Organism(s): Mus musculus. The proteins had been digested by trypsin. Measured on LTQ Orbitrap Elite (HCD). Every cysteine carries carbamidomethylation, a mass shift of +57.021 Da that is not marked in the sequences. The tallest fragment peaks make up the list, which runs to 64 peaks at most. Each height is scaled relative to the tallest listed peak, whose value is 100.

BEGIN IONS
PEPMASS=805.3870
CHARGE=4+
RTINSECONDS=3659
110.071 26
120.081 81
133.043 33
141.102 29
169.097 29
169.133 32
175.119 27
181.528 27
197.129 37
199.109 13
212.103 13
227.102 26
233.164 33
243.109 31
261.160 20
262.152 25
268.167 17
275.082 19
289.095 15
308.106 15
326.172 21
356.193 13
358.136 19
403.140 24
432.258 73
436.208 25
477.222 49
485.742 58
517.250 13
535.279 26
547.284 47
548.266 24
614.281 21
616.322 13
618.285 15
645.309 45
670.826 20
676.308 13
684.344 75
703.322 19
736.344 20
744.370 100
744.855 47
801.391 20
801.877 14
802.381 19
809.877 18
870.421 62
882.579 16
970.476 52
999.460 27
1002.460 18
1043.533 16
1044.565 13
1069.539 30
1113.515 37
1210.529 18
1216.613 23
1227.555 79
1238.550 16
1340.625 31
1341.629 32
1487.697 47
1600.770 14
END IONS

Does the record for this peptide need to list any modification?
The answer is no.

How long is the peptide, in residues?
27 residues in total.

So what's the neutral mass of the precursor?
Computed: 3217.519 Da. Method: (m/z − 1.00728) × 4.

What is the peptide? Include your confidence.
VPAPNHQPEVFCNQIFINNEWHDAVSR
Estimated probability: 99%

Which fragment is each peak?
- 110.071: Imm-H
- 120.081: Imm-F
- 133.043: Imm-C(cam)
- 141.102: int. PA-28
- 169.097: int. PA
- 169.133: a2
- 175.119: y1
- 197.129: b2
- 199.109: int. PE-28
- 212.103: int. PN
- 227.102: int. PE
- 233.164: int. IF-28
- 243.109: int. NQ
- 261.160: int. IF
- 262.152: y2
- 268.167: b3
- 275.082: int. CN
- 308.106: int. FC
- 326.172: int. PEV
- 356.193: int. NQI
- 358.136: int. NNE
- 403.140: int. CNQ
- 432.258: y4
- 477.222: b9-17^2
- 485.742: b9^2
- 517.250: int. PAPNH
- 535.279: b10^2
- 547.284: y5
- 614.281: y10^2
- 616.322: b6
- 645.309: int. PAPNHQ
- 670.826: y11^2
- 684.344: y6
- 703.322: int. PNHQPE
- 809.877: b14^2
- 870.421: y7
- 970.476: b9
- 999.460: y8
- 1069.539: b10
- 1113.515: y9
- 1210.529: y10-17
- 1216.613: b11
- 1227.555: y10
- 1340.625: y11
- 1341.629: y11 13C
- 1487.697: y12
- 1600.770: y13

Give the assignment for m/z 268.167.
At m/z 268.167 the ion is b3, which denotes the first 3 residues (VPA), charge 1+.

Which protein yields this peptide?
Aldehyde dehydrogenase, mitochondrial (Aldh2, P47738), residues 27 to 53.

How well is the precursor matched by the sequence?
By calculation the m/z is 805.3861, which means an error of +1.1 ppm.

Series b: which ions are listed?
b2, b3, b6, b9, b10, b11 and b14.